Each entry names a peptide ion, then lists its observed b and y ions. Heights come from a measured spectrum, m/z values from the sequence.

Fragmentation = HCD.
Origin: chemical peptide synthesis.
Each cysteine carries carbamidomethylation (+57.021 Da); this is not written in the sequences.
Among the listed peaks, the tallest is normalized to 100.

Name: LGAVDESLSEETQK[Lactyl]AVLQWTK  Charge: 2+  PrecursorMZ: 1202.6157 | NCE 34
147.113 14 y1
171.113 49 b2
242.150 100 b3
248.160 31 y2
341.218 19 b4
434.240 64 y3
456.245 18 b5
562.298 50 y4
585.288 5 b6
672.320 10 b7
675.382 92 y5
774.451 42 y6
780.375 7 b14++
785.404 7 b8
845.488 48 y7
872.436 4 b9
1001.479 3 b10
1045.604 32 y8
1130.521 4 b11
1173.663 12 y9
1231.569 4 b12
1274.710 28 y10
1359.627 4 b13
1403.753 23 y11
1532.796 17 y12
1619.828 45 y13
1732.912 11 y14
1819.944 19 y15

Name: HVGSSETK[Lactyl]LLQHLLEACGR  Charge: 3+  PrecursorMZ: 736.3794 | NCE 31
175.119 88 y1
232.140 3 y2
237.135 100 b2
392.171 4 y3
449.717 38 b8++
506.259 9 b9++
695.360 52 b12++
808.444 18 b14++
872.965 5 b15++
898.427 16 b8
986.002 35 y17++
1011.511 20 b9
1124.595 3 b10
1196.620 4 y10
1252.653 38 b11
1309.704 38 y11

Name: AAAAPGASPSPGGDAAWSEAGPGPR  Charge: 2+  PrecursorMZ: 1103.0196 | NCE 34
143.081 20 b2
175.119 79 y1
214.119 99 b3
285.156 53 b4
426.246 25 y4
554.305 32 y6
712.831 31 y15++
770.379 32 y8
960.945 77 y21++
1098.533 50 y11
1270.581 26 y13
1424.655 71 y15
1608.740 100 y17

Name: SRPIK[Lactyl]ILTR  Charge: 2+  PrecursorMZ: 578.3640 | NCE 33
175.119 47 y1
244.140 31 b2
276.167 5 y2
327.700 10 b5++
384.242 3 b6++
389.251 4 y3
456.797 27 y7++
502.335 6 y4
534.848 5 y8++
654.393 6 b5
702.451 10 y5
767.477 15 b6
815.535 6 y6
880.561 9 b7
912.588 100 y7
981.609 11 b8

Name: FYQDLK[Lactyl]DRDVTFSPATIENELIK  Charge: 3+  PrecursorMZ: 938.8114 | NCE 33
147.113 18 y1
187.144 4 y3++
260.197 15 y2
311.139 22 b2
373.281 12 y3
439.198 9 b3
480.274 1 y8++
502.324 7 y4
554.225 12 b4
564.319 26 y10++
607.835 4 y11++
616.366 19 y5
627.293 11 b9++
667.309 3 b5
676.828 3 b10++
727.352 6 b11++
745.409 33 y6
844.402 2 b13++
858.493 25 y7
867.425 3 b6
916.991 4 y16++
928.447 1 b15++
959.541 50 y8
974.505 6 y17++
1030.578 32 y9
1074.563 8 y18++
1127.631 100 y10
1131.105 6 y19++
1138.553 4 b8
1188.618 13 y20++
1214.663 34 y11
1252.648 9 y21++
1253.580 16 b9
1334.179 2 y22++
1334.661 6 b22++
1352.648 18 b10
1361.731 11 y12
1453.696 15 b11
1462.779 9 y13
1600.764 11 b12
1687.796 17 b13

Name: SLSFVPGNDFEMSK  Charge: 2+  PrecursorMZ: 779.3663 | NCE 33
147.113 3 y1
201.123 23 b2
234.145 3 y2
288.155 17 b3
365.185 4 y3
435.224 6 b4
494.228 5 y4
512.724 12 y9++
534.292 3 b5
562.258 2 y10++
641.296 9 y5
756.323 3 y6
870.366 3 y7
927.388 8 y8
1024.440 100 y9
1123.509 8 y10
1270.577 2 y11
1357.609 2 y12

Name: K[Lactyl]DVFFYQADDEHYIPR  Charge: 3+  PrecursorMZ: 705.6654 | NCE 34
175.119 31 y1
272.172 72 y2
316.150 100 b2
343.193 9 y5++
385.256 29 y3
407.714 4 y6++
415.219 86 b3
465.227 5 y7++
522.741 7 y8++
548.319 35 y4
558.259 12 y9++
562.287 6 b4
622.289 9 y10++
685.378 32 y5
703.820 22 y11++
709.356 6 b5
777.355 11 y12++
814.421 28 y6
850.889 6 y13++
900.423 4 y14++
929.448 28 y7
1044.474 49 y8
1115.512 95 y9
1243.570 41 y10
1406.634 29 y11
1430.611 4 b11
1553.702 9 y12

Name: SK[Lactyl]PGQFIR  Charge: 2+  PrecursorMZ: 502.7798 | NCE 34
175.119 7 y1
288.155 11 b2
288.203 1 y2
359.206 10 y6++
385.208 1 b3
435.271 2 y3
459.264 1 y7++
563.330 2 y4
620.352 8 y5
717.404 100 y6

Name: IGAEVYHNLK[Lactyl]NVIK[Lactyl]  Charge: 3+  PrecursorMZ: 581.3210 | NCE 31
110.071 10 y1++
171.113 36 b2
216.147 1 y3++
219.134 1 y1
242.150 6 b3
371.193 4 b4
545.329 1 y4
555.319 19 y8++
633.324 1 b6
636.851 14 y9++
686.385 8 y10++
745.445 5 y5
750.906 10 y11++
786.425 20 y12++
814.936 100 y13++
858.529 5 y6
884.426 6 b8
972.572 15 y7
997.510 1 b9
1109.631 11 y8
1272.695 7 y9
1371.763 1 y10

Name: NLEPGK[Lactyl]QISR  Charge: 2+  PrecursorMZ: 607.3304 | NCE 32
175.119 8 y1
228.134 39 b2
262.151 5 y2
352.208 1 y5++
357.177 19 b3
375.235 4 y3
380.719 2 y6++
429.246 25 y7++
493.767 1 y8++
503.294 8 y4
511.251 1 b5
703.410 1 y5
711.367 1 b6
760.431 5 y6
857.484 100 y7
986.527 15 y8
1099.611 1 y9

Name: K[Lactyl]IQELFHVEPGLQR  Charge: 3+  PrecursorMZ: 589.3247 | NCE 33
175.119 44 y1
285.672 6 y5++
286.158 3 b4++
303.178 8 y2
314.207 19 b2
442.266 7 b3
468.257 38 y8++
473.283 5 y4
484.764 8 b7++
541.791 11 y9++
570.336 100 y5
598.333 10 y10++
662.854 19 y11++
684.393 5 b5
699.378 67 y6
726.883 26 y12++
783.425 15 y13++
798.447 64 y7
935.506 45 y8
968.520 3 b7
1082.574 24 y9
1195.658 9 y10

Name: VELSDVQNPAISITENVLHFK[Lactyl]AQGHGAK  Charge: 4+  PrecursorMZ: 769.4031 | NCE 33
147.113 7 y1
218.150 3 y2
229.118 74 b2
275.171 15 y3
342.202 10 b3
412.230 7 y4
429.234 4 b4
469.252 14 y5
544.261 17 b5
576.799 10 y10++
597.310 11 y6
633.341 7 y11++
643.330 14 b6
668.347 19 y7
730.727 6 y20+++
739.897 13 y13++
771.388 15 b7
804.418 25 y14++
811.428 3 y22+++
854.942 73 y15++
868.464 21 y8
869.454 7 b23+++
885.431 55 b8
911.484 34 y16++
955.000 100 y17++
992.512 11 y27+++
1011.542 60 y18++
1015.532 35 y9
1047.061 14 y19++
1053.521 16 b10
1095.587 55 y20++
1152.591 56 y10
1152.608 56 y21++
1166.605 5 b11
1265.675 31 y11
1303.677 3 b23++
1364.743 4 y12
1366.721 2 b13
1478.786 6 y13
1607.829 3 y14
1708.877 4 y15
1710.854 4 b16
1908.993 2 y17

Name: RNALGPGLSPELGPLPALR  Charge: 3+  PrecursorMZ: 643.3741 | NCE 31
175.119 54 y1
228.650 1 y4++
271.151 2 b2
288.203 10 y2
305.177 10 b6++
333.688 2 b7++
333.719 17 y6++
342.188 7 b3
390.230 4 b8++
418.771 5 y8++
433.746 8 b9++
455.272 20 b4
456.293 62 y4
483.293 13 y9++
512.294 19 b5
531.819 12 y10++
569.377 4 y5
575.335 7 y11++
603.336 2 b12++
631.846 3 b13++
666.368 36 b7
666.430 78 y6
680.373 2 b14++
723.451 100 y7
737.425 1 y15++
779.452 20 b8
836.535 29 y8
866.484 67 b9
886.507 1 y18++
965.578 15 y9
1062.631 39 y10
1092.580 15 b11
1149.663 7 y11
1262.685 10 b13